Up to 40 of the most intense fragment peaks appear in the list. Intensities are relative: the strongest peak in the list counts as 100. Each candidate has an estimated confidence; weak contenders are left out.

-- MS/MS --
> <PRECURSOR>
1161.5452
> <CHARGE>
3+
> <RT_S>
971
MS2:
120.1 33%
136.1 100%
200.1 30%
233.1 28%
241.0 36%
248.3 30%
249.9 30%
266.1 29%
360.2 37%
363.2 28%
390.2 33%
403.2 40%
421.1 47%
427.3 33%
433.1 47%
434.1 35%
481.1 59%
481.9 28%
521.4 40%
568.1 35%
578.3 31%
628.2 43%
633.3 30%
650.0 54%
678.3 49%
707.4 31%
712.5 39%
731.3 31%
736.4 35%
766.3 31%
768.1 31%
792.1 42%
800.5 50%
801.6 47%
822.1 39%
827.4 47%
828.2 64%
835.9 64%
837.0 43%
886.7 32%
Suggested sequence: QHALAEGLTEEEYQAFLVYAAGVYSNM[Oxidation]GNYK
Conf.: 90%
Modifications: oxidation on M27; Chemical formula: C156H228N38O51S; Theoretical neutral mass: 3481.6136 Da; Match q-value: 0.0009
Peak identities:
ion	m/z
imm F	120.1
imm Y	136.1
b2	266.1
y4	481.1
y5	628.2
b6-NH3	633.3
b7	707.4
b13++	736.4
b14++	800.5
b15++	835.9

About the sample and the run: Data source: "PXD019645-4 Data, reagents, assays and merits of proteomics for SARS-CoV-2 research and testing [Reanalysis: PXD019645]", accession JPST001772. The enzyme used for digestion was trypsin. Instrument for these spectra: Orbitrap Fusion Lumos. Fragment masses are of low resolution, good to about 0.5 m/z.